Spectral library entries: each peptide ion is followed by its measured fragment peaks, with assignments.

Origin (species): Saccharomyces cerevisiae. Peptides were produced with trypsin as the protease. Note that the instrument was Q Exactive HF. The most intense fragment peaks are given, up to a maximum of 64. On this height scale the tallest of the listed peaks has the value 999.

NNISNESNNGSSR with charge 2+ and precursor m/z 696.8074
102.055 14 imm E
110.071 50
112.087 15 imm R-NH3
129.102 39
142.061 39
167.045 42
170.056 15
175.119 107 y1
184.072 250 int SN-H2O
195.040 73
200.140 38
201.098 105 a2
201.123 30 int IS
202.082 19 int SN
211.083 16 b2-H2O
212.066 327 b2-NH3
229.093 999 b2
244.092 19 int NE
262.151 50 y2
280.129 41
297.155 52 int NIS-H2O
307.140 37
308.125 54
314.181 34 a3
315.167 13 int NIS
324.167 34 b3-H2O
325.150 101 b3-NH3
342.177 198 b3
349.181 34 y3
394.173 39
395.159 14
406.204 78 y4
411.200 13 b4-H2O
412.185 36 b4-NH3
458.297 13
463.195 14
503.220 34 y5-NH3
508.213 13
520.247 76 y5
617.263 15 y6-NH3
634.290 107 y6
636.265 12
678.368 14
703.301 13
704.292 31 y7-NH3
721.194 13
721.321 355 y7
832.351 45 y8-H2O
833.336 16 y8-NH3
850.364 166 y8
947.374 50 y9-NH3
964.408 244 y9
1016.390 13
1033.426 67 y10-H2O
1034.418 110 y10-NH3
1035.406 36
1051.439 859 y10
1052.223 12
1061.423 13
1062.398 33
1147.493 27 y11-NH3
1164.525 155 y11
1289.533 28
1290.514 13
P(correct): 99%